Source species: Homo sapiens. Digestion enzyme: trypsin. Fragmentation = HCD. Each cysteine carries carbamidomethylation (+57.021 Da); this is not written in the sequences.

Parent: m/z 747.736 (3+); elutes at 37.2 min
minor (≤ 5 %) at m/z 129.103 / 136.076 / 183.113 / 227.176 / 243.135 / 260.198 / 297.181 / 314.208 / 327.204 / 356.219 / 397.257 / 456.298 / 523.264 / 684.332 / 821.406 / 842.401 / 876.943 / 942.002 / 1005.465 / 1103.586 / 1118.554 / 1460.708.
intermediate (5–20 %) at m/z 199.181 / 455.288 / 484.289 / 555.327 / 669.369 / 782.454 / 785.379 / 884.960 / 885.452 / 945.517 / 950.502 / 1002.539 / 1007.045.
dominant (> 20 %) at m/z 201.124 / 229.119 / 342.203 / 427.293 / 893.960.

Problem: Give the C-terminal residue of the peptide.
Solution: K, that is, lysine.

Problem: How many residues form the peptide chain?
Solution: 20 amino acid residues.

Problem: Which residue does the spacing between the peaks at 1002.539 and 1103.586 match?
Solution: The step is 101.047; threonine (T) has residue mass 101.048 and matches it.

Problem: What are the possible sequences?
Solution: {"VELIPTKENNTGYINASHIK": "99%"}

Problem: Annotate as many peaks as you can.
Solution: b3 = 342.203, b2 = 229.119, y16++ = 893.960, a2 = 201.124, a4 = 427.293, y6 = 669.369, b4 = 455.288, y7 = 782.454, y9 = 1002.539, y16-NH3++ = 885.452, LI-CO internal = 199.181, y18++ = 1007.045, y17++ = 950.502, y4 = 484.289, y8 = 945.517, y5 = 555.327, y16-H2O++ = 884.960, ELI internal = 356.219, PTK internal = 327.204, PTKENN internal = 684.332, y10 = 1103.586, y2 = 260.198, immonium Y = 136.076, LI internal = 227.176, EL internal = 243.135, y3 = 397.257, y1-H2O = 129.103, y13 = 1460.708, a3 = 314.208

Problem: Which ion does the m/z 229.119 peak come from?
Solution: m/z 229.119 is b2: the first 2 residues (VE), charge 1+.

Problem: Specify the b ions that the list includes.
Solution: b2, b3 and b4.

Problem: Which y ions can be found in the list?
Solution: y2, y3, y4, y5, y6, y7, y8, y9, y10, y13, y16, y17 and y18.

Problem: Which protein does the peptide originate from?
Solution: Tyrosine-protein phosphatase non-receptor type 14 (PTPN14, Q15678), residues 950 to 969.